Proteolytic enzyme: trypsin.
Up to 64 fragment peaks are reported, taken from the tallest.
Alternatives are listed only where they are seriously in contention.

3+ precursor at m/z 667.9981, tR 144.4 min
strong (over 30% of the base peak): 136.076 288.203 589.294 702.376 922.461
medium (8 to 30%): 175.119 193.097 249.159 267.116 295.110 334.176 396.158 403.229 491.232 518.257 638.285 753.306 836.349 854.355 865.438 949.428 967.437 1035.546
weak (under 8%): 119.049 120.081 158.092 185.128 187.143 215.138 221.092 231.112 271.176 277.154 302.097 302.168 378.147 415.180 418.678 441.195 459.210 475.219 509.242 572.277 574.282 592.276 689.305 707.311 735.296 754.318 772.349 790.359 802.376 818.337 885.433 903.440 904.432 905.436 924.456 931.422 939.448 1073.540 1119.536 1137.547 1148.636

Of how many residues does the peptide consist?
The peptide is 17 residues long.

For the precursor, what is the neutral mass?
2000.972 Da; that is (m/z − 1.00728) times 3.

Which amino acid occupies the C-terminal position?
Arginine [R].

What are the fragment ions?
922.461: y8
288.203: y2
589.294: y5
136.076: immonium Y
702.376: y6
865.438: y7
1035.546: y9
836.349: b7-H2O
403.229: y3
854.355: b7
518.257: y4
295.110: b2
175.119: y1
949.428: b8-H2O
249.159: internal-YI-CO
967.437: b8
638.285: b5
193.097: internal-GY-CO
396.158: b3
334.176: internal-LGY
267.116: a2
753.306: b6
491.232: b4-H2O
378.147: b3-H2O
1137.547: b10
221.092: internal-GY
509.242: b4
459.210: internal-TLED
903.440: b8-CH4SO
905.436: y8-NH3
302.097: internal-ADD
790.359: b7-CH4SO
1119.536: b10-H2O
271.176: y2-NH3
215.138: internal-TL
735.296: b6-H2O
120.081: immonium F
158.092: y1-NH3
939.448: a8
415.180: internal-IADD
187.143: internal-TL-CO
574.282: b5-CH4SO
277.154: internal-YI
231.112: b2-CH4SO
1148.636: y10
185.128: internal-IA

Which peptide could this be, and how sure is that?
M[Oxidation]FTLEDTLLGYIADDLR
Match probability: 99%

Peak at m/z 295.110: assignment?
Peak m/z 295.110 -> b2: the first 2 residues (MF), charge 1+.

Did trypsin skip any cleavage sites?
Zero.